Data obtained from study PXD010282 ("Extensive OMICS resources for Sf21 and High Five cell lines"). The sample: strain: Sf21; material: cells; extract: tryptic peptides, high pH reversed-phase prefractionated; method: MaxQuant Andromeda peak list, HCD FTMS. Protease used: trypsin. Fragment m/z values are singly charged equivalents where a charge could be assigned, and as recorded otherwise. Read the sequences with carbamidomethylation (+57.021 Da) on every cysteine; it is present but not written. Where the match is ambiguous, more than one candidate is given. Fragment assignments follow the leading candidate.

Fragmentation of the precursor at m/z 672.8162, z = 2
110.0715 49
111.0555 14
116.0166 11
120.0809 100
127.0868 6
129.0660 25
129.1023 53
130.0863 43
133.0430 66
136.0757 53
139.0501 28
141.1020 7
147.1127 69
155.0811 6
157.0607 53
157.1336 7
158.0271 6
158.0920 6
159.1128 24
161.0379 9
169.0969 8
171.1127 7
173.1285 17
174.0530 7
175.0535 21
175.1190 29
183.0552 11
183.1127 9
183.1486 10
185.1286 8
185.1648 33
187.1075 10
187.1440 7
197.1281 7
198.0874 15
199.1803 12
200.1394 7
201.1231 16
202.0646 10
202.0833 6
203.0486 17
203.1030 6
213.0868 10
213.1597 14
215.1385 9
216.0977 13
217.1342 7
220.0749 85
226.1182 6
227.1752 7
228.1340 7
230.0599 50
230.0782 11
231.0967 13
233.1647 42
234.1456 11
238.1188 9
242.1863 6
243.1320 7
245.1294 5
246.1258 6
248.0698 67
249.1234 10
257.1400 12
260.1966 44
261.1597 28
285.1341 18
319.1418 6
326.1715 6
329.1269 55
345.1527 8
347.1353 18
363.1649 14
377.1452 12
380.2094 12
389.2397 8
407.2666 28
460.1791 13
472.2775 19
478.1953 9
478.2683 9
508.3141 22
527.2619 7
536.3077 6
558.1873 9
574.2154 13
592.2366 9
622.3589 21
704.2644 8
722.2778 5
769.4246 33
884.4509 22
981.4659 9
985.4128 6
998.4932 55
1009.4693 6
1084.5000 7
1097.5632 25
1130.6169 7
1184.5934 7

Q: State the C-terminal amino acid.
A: Lysine, i.e. K.

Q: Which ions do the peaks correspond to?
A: 147.11 [y1 +K] | 260.20 [y2 +L] | 407.27 [y3 +F] | 508.31 [y4 +T] | 622.36 [y5 +N] | 769.42 [y6 +F] | 884.45 [y7 +D] | 998.49 [y8 +N] | 1097.56 [y9 +V] | 1184.59 [y10 +S] | 248.07 [b2 +CS] | 347.14 [b3 +V] | 129.10 [y1-H2O] | 130.09 [y1-NH3] | 242.19 [y2-H2O] | 981.47 [y8-NH3] | 230.06 [b2-H2O] | 329.13 [b3-H2O] | 133.04 [a1] | 220.07 [a2] | 319.14 [a3] | 159.11 [int SV-CO] | 169.10 [int SV-H2O] | 187.11 [int SV] | 198.09 [int NT-H2O] | 202.08 [int ND-CO] | 216.10 [int NT] | 230.08 [int ND] | 233.16 [int FL-CO] | 249.12 [int TF] | 261.16 [int FL] | 345.15 [int FNT-H2O] | 363.16 [int FNT] | 377.15 [int NDF] | 478.20 [int DFNT] | 120.08 [imm F]

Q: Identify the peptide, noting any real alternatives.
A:
#1 CSVNDFNTFLK (0.99)